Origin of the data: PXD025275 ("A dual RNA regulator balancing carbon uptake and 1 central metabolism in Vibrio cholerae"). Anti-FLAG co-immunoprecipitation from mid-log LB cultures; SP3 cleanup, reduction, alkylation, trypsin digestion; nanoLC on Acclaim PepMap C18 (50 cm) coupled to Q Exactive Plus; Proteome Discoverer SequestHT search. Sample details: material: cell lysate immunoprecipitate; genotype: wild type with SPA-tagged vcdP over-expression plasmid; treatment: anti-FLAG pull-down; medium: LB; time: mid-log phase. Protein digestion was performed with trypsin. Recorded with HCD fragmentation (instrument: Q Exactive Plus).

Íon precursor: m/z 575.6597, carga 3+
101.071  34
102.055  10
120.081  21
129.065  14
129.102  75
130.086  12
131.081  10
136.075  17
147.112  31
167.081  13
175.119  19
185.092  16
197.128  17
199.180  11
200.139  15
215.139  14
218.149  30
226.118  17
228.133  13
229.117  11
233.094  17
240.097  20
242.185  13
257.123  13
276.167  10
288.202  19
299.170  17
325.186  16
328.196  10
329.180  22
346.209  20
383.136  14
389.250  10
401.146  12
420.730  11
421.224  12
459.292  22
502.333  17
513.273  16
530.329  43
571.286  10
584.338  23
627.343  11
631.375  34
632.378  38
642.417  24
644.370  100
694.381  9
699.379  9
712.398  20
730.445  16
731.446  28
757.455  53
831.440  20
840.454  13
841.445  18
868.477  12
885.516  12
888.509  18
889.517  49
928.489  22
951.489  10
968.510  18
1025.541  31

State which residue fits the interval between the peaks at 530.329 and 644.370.
The gap comes to 114.041. The residue that fits is asparagine (N), residue mass 114.043.

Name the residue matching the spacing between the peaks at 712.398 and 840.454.
Here the gap is 128.056, a match for glutamine (Q) with its residue mass of 128.059.

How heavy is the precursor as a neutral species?
Neutral mass: 1723.957 Da; formula: (m/z − 1.00728) × 3.

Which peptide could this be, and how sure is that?
LKENVQQQINALQAK [0.99]

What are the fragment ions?
y1 = 147.112, y2 = 218.149, y3 = 346.209, y4 = 459.292, y5 = 530.329, y6 = 644.370, y7 = 757.455, y8 = 885.516, b2 = 242.185, b5 = 584.338, b6 = 712.398, b7 = 840.454, b7++ = 420.730, b8 = 968.510, y1-H2O = 129.102, y1-NH3 = 130.086, y2-H2O = 200.139, y3-H2O = 328.196, y3-NH3 = 329.180, y6-NH3 = 627.343, y8-NH3 = 868.477, b6-H2O = 694.381, b8-NH3 = 951.489, internal INA = 299.170, imm Q = 101.071, imm E = 102.055

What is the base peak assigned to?
That peak, m/z 644.370, is y6: the last 6 residues (NALQAK), charge 1+.

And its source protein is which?
Hemin ABC transporter, periplasmic hemin-binding protein HutB (VC_A0913, Q9KL36), residues 136 to 150.

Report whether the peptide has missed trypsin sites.
1 left uncut: after K2.